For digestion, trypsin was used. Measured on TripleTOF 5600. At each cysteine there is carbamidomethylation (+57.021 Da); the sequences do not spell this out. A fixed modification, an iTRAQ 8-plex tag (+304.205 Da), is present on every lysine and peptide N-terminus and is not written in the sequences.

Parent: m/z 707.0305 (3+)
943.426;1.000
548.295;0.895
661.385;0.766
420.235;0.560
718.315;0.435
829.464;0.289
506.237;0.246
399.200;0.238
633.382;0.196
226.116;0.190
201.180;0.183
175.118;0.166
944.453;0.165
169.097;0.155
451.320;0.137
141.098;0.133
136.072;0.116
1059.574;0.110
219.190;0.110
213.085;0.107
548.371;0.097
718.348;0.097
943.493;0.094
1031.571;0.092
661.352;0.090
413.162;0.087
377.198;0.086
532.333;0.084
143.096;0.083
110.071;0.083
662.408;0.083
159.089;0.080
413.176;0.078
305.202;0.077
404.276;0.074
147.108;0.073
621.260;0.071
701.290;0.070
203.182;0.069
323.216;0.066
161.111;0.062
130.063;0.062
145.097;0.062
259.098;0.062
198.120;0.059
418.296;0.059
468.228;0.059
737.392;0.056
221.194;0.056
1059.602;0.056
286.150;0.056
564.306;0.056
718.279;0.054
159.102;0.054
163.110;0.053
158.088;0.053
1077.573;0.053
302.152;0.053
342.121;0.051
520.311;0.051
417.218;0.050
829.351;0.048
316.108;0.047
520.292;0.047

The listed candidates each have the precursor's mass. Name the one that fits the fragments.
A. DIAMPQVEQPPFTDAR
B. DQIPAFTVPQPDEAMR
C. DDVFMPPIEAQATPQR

B

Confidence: confident
Annotation: [(169.097, "PA internal"), (175.118, "y1"), (213.085, "PD internal"), (226.116, "PQ internal"), (377.198, "y3"), (413.162, "PDEA internal"), (420.235, "b1"), (506.237, "y4"), (520.311, "a2"), (548.295, "b2"), (621.260, "y5"), (633.382, "a3"), (661.385, "b3"), (701.290, "y6-NH3"), (718.315, "y6"), (829.351, "y7-NH3"), (829.464, "b5"), (943.426, "y8"), (1059.574, "b7-H2O"), (1077.573, "b7")]